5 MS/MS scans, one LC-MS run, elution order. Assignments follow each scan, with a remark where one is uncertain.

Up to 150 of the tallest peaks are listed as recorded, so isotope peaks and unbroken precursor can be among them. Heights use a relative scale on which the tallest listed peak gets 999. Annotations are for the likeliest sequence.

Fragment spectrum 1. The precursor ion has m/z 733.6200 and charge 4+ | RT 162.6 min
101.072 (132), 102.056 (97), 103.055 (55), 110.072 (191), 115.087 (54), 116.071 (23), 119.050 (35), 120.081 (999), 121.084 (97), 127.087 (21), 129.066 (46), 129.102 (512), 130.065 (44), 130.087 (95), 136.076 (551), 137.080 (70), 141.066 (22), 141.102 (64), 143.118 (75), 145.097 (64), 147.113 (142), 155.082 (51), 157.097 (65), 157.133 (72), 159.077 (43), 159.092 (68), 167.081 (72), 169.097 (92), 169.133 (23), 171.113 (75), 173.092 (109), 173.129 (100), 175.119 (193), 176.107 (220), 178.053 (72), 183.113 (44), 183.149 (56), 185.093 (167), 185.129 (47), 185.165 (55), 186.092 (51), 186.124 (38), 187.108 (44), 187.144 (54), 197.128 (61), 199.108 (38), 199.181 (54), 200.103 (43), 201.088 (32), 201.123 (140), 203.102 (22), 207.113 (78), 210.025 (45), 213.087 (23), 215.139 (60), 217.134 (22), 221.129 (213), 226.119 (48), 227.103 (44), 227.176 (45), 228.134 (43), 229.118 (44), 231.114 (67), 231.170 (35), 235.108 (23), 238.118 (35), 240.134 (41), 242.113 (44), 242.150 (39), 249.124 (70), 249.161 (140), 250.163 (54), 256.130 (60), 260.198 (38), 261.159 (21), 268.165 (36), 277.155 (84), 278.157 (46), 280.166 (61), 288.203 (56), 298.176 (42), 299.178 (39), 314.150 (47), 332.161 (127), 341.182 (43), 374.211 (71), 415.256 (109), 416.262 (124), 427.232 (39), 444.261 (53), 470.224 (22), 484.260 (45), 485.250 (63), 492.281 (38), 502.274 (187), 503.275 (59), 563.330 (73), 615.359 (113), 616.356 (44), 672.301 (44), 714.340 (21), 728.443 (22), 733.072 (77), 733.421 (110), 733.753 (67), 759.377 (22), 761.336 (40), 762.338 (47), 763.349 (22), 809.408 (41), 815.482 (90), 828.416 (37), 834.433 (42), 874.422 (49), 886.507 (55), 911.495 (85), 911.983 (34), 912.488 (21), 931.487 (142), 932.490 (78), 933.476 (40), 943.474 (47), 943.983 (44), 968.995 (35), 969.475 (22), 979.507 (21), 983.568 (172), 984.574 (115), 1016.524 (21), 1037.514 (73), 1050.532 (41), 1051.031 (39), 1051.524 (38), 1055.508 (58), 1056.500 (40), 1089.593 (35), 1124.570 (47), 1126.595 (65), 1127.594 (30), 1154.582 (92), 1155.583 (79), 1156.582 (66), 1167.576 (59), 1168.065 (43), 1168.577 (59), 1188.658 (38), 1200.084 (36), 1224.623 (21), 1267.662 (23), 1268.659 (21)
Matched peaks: 175.119 y1 +R, 374.211 y3 +AQ, 502.274 y4 +Q, 615.359 y5 +I, 728.443 y6 +L, 815.482 y7 +S, 886.507 y8 +A, 983.568 y9 +P, 492.281 y9(2+), 943.474 y16(2+), 249.124 b2 +FT, 484.260 y4-H2O, 485.250 y4-NH3, 911.495 y16-CH4SO(2+), 231.114 b2-H2O, 332.161 b3-H2O, 221.129 a2, 238.118 internal PAS-H2O, 256.130 internal PAS, 101.072 imm Q, 102.056 imm E, 110.072 imm H, 120.081 imm F, 136.076 imm Y, 121.084 imm F iso1, 137.080 imm Y iso1, 503.275 y4 iso1, 943.983 y16(2+) iso1, 984.574 y9 iso1
Top candidate: FTTALSFYDGYRHEM[+15.9949]LPASLIQAQR
ID confidence: 90%
Competing matches: nothing close
Monoisotopic mass: 2930.4385 Da
Precursor error: +4.2 ppm
Share of listed intensity explained: 37%
Bond coverage: 10 of 24
Organism: Homo sapiens

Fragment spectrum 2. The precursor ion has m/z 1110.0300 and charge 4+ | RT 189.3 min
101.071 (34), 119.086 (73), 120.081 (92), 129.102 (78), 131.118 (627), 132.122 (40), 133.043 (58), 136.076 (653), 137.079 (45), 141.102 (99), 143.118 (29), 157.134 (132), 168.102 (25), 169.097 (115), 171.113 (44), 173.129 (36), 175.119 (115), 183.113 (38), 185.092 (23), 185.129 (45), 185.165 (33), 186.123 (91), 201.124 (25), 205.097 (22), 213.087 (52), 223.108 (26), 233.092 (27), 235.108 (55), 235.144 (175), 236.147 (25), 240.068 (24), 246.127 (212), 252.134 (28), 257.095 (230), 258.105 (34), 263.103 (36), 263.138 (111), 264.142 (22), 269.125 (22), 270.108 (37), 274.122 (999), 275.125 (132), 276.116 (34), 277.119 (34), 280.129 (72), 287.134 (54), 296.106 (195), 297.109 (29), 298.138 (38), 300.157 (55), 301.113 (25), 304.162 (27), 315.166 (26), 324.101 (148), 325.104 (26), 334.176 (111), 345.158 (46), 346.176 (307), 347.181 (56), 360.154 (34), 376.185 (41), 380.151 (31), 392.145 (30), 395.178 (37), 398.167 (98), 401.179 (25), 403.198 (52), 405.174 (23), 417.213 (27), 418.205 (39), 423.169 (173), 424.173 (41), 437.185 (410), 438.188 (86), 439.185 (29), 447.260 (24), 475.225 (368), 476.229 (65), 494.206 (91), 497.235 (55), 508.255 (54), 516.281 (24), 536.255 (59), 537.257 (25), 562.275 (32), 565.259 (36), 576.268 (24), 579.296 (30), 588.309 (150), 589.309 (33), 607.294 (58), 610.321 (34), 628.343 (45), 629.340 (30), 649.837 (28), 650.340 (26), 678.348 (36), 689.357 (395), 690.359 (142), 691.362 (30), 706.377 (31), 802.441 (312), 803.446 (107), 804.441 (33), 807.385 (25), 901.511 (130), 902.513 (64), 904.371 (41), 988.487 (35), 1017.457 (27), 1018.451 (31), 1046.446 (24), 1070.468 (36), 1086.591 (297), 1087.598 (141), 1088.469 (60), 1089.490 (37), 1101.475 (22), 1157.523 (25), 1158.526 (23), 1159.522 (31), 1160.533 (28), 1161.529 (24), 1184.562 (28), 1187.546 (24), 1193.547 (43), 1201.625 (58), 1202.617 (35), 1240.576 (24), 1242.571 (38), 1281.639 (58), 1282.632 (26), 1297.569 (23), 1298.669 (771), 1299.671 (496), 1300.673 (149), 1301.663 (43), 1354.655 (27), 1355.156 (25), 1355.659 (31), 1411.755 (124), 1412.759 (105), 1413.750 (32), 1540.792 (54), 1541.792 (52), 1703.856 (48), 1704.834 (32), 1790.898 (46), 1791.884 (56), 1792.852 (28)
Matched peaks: 175.119 y1 +R, 304.162 y2 +E, 418.205 y3 +N, 475.225 y4 +G, 588.309 y5 +I, 689.357 y6 +T, 802.441 y7 +I, 901.511 y8 +V, 1086.591 y10 +GQ, 1201.625 y11 +D, 1298.669 y12 +P, 649.837 y12(2+), 1411.755 y13 +L, 706.377 y13(2+), 1540.792 y14 +E, 1703.856 y15 +Y, 1790.898 y16 +S, 287.134 y2-NH3, 401.179 y3-NH3, 1281.639 y12-NH3, 270.108 internal PDG, 300.157 internal ALD, 301.113 internal DGQ, 315.166 internal ATAA, 334.176 internal YVA, 376.185 internal LDF, 392.145 internal DFE, 398.167 internal PDGQ, 423.169 internal C[+57.0215]YV, 437.185 internal LC[+57.0215]Y, 447.260 internal YVAL, 494.206 internal C[+57.0215]YVA, 497.235 internal PDGQV, 536.255 internal LC[+57.0215]YV, 610.321 internal PDGQVI, 101.071 imm Q, 120.081 imm F, 133.043 imm C(cam), 136.076 imm Y, 137.079 imm Y iso1, 424.173 internal C[+57.0215]YV iso1, 438.188 internal LC[+57.0215]Y iso1, 476.229 y4 iso1, 537.257 internal LC[+57.0215]YV iso1, 589.309 y5 iso1, 650.340 y12(2+) iso1, 690.359 y6 iso1, 691.362 y6 iso2, 803.446 y7 iso1, 902.513 y8 iso1, 1087.598 y10 iso1, 1282.632 y12-NH3 iso1, 1299.671 y12 iso1, 1300.673 y12 iso2, 1412.759 y13 iso1, 1541.792 y14 iso1
Top candidate: KLC[+57.0215]YVALDFEN[+0.9840]EMATAASSSSLEKSYELPDGQVITIGNER
ID confidence: 85%
Competing matches: KLC[+57.0215]YVALDFENEMATAASSSSLEKSYELPDGQVITIGNER at M+1, probability 5%
Monoisotopic mass: 4436.1040 Da
Precursor error: -2.9 ppm
Share of listed intensity explained: 52%
Bond coverage: 15 of 39

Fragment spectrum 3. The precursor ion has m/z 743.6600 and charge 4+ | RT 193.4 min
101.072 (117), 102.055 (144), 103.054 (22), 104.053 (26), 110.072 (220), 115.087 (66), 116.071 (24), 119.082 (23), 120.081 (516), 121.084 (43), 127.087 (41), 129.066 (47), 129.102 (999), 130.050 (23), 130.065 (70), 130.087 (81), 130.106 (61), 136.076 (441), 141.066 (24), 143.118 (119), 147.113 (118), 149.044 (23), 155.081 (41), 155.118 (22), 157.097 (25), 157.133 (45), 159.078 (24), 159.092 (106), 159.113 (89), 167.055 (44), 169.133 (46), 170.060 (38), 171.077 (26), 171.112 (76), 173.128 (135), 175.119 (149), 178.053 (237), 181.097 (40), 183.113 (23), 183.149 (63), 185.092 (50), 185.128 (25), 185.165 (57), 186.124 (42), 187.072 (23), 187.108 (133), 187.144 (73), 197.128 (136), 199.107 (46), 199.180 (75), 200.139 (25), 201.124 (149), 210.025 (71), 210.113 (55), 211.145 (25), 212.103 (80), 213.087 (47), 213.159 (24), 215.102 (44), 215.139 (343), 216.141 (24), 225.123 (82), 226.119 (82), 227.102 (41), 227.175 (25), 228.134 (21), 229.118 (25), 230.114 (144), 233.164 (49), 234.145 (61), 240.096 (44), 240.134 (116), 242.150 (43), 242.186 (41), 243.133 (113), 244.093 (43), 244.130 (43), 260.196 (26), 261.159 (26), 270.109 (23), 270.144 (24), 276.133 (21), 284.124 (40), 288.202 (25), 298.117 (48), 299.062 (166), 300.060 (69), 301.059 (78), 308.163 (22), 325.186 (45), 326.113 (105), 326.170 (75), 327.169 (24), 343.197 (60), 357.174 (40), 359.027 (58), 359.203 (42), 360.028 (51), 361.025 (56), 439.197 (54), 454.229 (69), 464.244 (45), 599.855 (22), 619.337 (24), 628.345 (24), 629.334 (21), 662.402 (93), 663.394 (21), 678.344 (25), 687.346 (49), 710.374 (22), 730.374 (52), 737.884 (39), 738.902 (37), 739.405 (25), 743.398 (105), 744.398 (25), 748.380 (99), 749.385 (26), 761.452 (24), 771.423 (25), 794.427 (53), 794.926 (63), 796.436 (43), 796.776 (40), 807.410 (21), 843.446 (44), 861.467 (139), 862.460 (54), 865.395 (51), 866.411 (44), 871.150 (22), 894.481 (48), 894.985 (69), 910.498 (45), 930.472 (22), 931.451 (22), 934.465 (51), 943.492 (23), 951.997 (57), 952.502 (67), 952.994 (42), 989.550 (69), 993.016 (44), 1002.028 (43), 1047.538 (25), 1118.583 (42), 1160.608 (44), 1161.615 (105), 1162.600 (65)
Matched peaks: 147.113 y1 +K, 234.145 y2 +S, 619.337 y5 +KEQ, 748.380 y6 +E, 861.467 y7 +I, 989.550 y8 +K, 1118.583 y9 +E, 737.884 y12(2+) +ENL, 794.427 y13(2+) +L, 894.481 y15(2+) +SL, 951.997 y16(2+) +D, 796.436 y20(3+), 910.498 y23(3+) +TQI, 243.133 b2 +EL, 129.102 y1-H2O, 130.087 y1-NH3, 730.374 y6-H2O, 843.446 y7-H2O, 943.492 y16-NH3(2+), 993.016 y17-NH3(2+), 225.123 b2-H2O, 326.170 b3-H2O, 454.229 b4-H2O, 102.055 a1, 215.139 a2, 325.186 internal LTQ-H2O, 343.197 internal LTQ, 357.174 internal LEN, 101.072 imm Q, 216.141 a2 iso1, 749.385 y6 iso1, 794.926 y13(2+) iso1, 796.776 y20(3+) iso1, 894.985 y15(2+) iso1, 952.502 y16(2+) iso1
Top candidate: ELTQIKQ[+0.9840]KVDSLLENLEKIEKEQSK
ID confidence: 65%
Competing matches: ELTQIKQKVDSLLEN[+0.9840]LEKIEKEQSK, probability 15%; ELTQIKQKVDSLLENLEKIEKEQSK at M+1, probability 10%; ELTQ[+0.9840]IKQKVDSLLENLEKIEKEQSK, probability 5%

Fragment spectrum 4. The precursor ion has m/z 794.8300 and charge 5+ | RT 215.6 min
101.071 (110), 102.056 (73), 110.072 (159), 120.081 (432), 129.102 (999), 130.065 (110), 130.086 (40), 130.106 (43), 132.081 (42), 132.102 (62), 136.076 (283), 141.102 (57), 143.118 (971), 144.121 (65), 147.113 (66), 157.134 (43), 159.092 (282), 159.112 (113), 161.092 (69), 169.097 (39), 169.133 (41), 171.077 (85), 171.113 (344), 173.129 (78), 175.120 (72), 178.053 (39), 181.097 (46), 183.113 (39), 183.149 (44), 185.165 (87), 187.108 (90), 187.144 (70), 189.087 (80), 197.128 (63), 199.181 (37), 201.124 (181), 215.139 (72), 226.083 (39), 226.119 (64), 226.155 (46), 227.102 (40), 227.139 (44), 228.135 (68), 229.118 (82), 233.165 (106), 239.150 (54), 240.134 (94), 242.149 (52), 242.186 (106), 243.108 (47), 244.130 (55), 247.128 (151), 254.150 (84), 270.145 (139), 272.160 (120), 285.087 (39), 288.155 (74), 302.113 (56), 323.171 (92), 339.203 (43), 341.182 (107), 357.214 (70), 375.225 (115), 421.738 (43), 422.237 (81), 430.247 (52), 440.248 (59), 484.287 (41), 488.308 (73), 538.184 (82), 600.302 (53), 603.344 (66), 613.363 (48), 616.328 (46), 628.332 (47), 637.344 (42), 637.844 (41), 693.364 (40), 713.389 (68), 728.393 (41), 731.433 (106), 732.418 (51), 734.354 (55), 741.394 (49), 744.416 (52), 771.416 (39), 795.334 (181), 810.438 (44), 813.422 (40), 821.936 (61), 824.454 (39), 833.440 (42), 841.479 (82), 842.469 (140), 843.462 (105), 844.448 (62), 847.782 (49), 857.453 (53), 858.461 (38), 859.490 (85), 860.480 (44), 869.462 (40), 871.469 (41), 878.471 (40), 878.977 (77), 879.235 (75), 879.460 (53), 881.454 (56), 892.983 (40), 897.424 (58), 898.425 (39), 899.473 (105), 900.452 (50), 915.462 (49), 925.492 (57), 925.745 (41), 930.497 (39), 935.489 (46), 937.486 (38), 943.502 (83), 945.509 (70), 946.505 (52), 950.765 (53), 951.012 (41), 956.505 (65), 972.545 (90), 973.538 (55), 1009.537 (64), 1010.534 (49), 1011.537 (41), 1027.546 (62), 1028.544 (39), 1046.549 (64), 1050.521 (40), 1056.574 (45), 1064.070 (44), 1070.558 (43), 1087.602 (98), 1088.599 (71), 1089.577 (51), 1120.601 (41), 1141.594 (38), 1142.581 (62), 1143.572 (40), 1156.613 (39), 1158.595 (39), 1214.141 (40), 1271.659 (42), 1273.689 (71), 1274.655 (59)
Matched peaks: 132.102 y1 +L, 247.128 y2 +D, 375.225 y3 +K, 488.308 y4 +L, 603.344 y5 +D, 731.433 y6 +K, 859.490 y7 +Q, 430.247 y7(2+), 1087.602 y9 +DI, 1273.689 y10 +W, 637.344 y10(2+), 744.416 y12(2+) +TL, 171.113 b2 +GL, 272.160 b3 +T, 229.118 y2-H2O, 357.214 y3-H2O, 841.479 y7-H2O, 842.469 y7-NH3, 421.738 y7-NH3(2+), 1070.558 y9-NH3, 628.332 y10-H2O(2+), 1056.574 y18-H2O(2+), 1120.601 y19-H2O(2+), 1156.613 y20-NH3(2+), 254.150 b3-H2O, 341.182 b4-H2O, 440.248 b5-H2O, 925.492 b9-NH3, 143.118 a2, 270.145 internal TSV-H2O, 288.155 internal TSV, 101.071 imm Q, 102.056 imm E, 159.092 imm W, 144.121 a2 iso1, 637.844 y10(2+) iso1, 1088.599 y9 iso1
Top candidate: GLTSVIN[+0.9840]QKLKDDEVAQLKKSADTLWDIQKDLKDL
ID confidence: 45%
Competing matches: GLTSVINQ[+0.9840]KLKDDEVAQLKKSADTLWDIQKDLKDL, probability 20%; GLTSVINQKLKDDEVAQ[+0.9840]LKKSADTLWDIQKDLKDL, probability 20%; GLTSVINQKLKDDEVAQLKKSADTLWDIQKDLKDL at M+1, probability 5%
Organism: Homo sapiens

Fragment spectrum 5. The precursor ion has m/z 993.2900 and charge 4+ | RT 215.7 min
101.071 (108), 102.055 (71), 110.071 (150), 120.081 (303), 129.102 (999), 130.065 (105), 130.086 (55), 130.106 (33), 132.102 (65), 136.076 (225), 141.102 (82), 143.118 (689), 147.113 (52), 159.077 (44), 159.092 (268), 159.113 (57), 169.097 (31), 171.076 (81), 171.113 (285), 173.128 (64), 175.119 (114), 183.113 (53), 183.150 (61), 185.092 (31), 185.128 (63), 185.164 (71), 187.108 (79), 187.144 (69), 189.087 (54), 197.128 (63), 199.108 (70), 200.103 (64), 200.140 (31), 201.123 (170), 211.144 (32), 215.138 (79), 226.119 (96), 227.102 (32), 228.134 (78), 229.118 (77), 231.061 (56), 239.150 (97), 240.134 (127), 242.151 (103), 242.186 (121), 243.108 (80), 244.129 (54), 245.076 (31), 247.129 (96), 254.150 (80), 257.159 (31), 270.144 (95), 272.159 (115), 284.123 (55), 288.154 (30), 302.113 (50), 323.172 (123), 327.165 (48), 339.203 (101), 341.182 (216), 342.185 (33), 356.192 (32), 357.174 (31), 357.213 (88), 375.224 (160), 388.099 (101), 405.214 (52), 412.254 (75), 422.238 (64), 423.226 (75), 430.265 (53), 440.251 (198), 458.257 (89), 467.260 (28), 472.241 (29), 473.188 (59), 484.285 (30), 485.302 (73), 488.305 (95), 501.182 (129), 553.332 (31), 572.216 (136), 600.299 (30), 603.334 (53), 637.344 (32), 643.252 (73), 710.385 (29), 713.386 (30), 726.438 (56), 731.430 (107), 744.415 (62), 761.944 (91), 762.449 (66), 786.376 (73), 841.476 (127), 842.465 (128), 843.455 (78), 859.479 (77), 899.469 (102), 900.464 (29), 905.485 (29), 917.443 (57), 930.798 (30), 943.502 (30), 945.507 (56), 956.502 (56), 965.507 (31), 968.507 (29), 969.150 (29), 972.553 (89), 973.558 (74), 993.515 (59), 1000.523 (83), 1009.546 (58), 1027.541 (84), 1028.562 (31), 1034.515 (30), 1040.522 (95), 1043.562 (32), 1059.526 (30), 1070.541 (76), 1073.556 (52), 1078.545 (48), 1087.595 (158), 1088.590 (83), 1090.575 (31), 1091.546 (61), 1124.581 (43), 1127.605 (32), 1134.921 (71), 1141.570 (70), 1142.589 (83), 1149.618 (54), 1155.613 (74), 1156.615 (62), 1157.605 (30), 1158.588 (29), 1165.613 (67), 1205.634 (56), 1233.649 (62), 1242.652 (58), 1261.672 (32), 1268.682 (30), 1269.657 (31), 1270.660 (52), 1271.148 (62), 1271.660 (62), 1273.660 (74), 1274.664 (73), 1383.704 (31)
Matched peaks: 132.102 y1 +L, 247.129 y2 +D, 375.224 y3 +K, 488.305 y4 +L, 603.334 y5 +D, 731.430 y6 +K, 859.479 y7 +Q, 972.553 y8 +I, 1087.595 y9 +D, 1273.660 y10 +W, 637.344 y10(2+), 744.415 y12(2+) +TL, 1233.649 y32(3+), 171.113 b2 +GL, 272.159 b3 +T, 458.257 b5 +SV, 229.118 y2-H2O, 357.213 y3-H2O, 841.476 y7-H2O, 842.465 y7-NH3, 1000.523 y17-NH3(2+), 1270.660 y22-NH3(2+), 254.150 b3-H2O, 341.182 b4-H2O, 440.251 b5-H2O, 553.332 b6-H2O, 968.507 b18-H2O(2+), 143.118 a2, 430.265 a5, 270.144 internal TSV-H2O, 288.154 internal TSV, 357.174 internal IN[+0.9840]Q, 412.254 internal VAQL, 472.241 internal LKDD, 101.071 imm Q, 102.055 imm E, 159.092 imm W, 342.185 b4-H2O iso1, 973.558 y8 iso1, 1088.590 y9 iso1, 1274.664 y10 iso1
Top candidate: GLTSVIN[+0.9840]QKLKDDEVAQLKKSADTLWDIQKDLKDL
ID confidence: 35%
Competing matches: GLTSVINQKLKDDEVAQ[+0.9840]LKKSADTLWDIQKDLKDL, probability 30%; GLTSVINQ[+0.9840]KLKDDEVAQLKKSADTLWDIQKDLKDL, probability 20%; GLTSVINQKLKDDEVAQLKKSADTLWDIQKDLKDL at M+1, probability 10%
Organism: Homo sapiens

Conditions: The specimen is from Homo sapiens. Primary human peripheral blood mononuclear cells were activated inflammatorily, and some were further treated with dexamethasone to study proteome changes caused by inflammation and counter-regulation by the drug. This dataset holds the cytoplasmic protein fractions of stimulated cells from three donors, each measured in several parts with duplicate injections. Sample conditions: material: peripheral blood mononuclear cells; treatment: inflammatory stimulation; extract: cytoplasmic protein fraction; method: Q Exactive, shotgun LC-MS/MS. Fragmentation method: HCD.